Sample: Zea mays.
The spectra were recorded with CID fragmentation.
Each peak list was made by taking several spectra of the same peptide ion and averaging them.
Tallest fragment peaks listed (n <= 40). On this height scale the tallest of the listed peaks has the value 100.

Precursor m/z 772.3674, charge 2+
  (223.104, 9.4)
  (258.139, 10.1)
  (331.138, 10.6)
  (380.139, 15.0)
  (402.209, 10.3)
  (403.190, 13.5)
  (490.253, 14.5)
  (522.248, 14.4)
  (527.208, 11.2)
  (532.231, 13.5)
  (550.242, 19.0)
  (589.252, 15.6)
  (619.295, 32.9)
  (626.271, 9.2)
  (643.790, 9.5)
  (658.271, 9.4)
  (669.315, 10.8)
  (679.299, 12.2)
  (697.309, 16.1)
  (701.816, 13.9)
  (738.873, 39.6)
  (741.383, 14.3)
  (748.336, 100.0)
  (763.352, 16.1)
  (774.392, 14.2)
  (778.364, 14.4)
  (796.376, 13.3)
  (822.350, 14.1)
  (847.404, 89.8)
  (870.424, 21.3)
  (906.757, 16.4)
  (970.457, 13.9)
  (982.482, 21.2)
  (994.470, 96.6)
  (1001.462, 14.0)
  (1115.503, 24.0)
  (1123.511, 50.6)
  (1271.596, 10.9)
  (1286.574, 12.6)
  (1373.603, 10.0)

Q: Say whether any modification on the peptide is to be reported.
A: None to report.

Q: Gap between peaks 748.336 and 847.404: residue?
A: Subtraction gives 99.068, which matches the residue mass of valine (V) (99.068).

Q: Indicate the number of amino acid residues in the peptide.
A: A total of 13 residues.

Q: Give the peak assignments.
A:
mz,ion
258.139,b3
380.139,int(SYE)
403.190,b4-H2O
490.253,y4
522.248,a5
527.208,int(SYEF)
532.231,b5-H2O
550.242,b5
619.295,y5
643.790,y10^2+
669.315,a6
679.299,b6-H2O
697.309,b6
748.336,y6
763.352,precursor-H2O^2+
778.364,b7-H2O
796.376,b7
847.404,y7
994.470,y8
1123.511,y9
1286.574,y10
1373.603,y11

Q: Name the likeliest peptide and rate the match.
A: GLSYEFVEEDLSR
Chance of being right: 99%

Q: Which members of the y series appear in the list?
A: y4, y5, y6, y7, y8, y9, y10 and y11.